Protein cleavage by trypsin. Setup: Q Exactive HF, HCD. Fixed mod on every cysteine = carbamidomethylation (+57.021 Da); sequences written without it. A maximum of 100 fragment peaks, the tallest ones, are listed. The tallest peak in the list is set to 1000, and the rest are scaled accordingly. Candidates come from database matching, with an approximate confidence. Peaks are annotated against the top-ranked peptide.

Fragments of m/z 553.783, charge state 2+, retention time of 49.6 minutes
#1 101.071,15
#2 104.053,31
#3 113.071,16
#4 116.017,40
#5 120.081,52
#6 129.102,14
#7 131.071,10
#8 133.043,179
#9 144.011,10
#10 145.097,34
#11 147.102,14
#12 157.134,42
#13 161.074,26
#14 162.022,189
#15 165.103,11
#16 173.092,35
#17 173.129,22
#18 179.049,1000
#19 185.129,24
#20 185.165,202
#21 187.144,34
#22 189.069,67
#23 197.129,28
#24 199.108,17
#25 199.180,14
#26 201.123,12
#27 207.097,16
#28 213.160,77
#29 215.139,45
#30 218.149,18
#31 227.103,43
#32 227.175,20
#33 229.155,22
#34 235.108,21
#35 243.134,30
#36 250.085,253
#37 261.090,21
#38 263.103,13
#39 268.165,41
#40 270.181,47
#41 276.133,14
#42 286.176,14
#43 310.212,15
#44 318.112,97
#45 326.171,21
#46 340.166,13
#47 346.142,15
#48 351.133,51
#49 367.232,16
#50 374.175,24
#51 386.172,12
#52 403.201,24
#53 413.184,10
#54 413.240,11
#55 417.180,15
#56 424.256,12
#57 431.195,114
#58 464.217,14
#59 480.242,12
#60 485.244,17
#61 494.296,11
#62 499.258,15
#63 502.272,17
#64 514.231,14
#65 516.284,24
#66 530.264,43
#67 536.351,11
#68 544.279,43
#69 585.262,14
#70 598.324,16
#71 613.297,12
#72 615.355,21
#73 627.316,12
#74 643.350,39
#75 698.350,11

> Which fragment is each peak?
- 179.049: y1 +C
- 250.085: y2 +A
- 351.133: y3 +T
- 464.217: y4 +I
- 213.160: b2 +VI
- 270.181: b3 +G
- 530.264: b5 +ME
- 643.350: b6 +L
- 185.165: a2
- 502.272: a5
- 615.355: a6
- 145.097: int TA-CO
- 161.074: int GM-CO
- 173.092: int TA
- 187.144: int IT-CO
- 189.069: int GM
- 197.129: int IT-H2O
- 199.180: int LI-CO
- 215.139: int IT
- 227.175: int LI
- 243.134: int EL
- 261.090: int ME
- 268.165: int ITA-H2O
- 286.176: int ITA
- 318.112: int GME
- 374.175: int MEL
- 431.195: int IGME
- 104.053: imm(M)
- 133.043: imm(C(cam))

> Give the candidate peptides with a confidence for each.
1) VIGMELITAC (0.99)

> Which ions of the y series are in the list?
y1, y2, y3 and y4.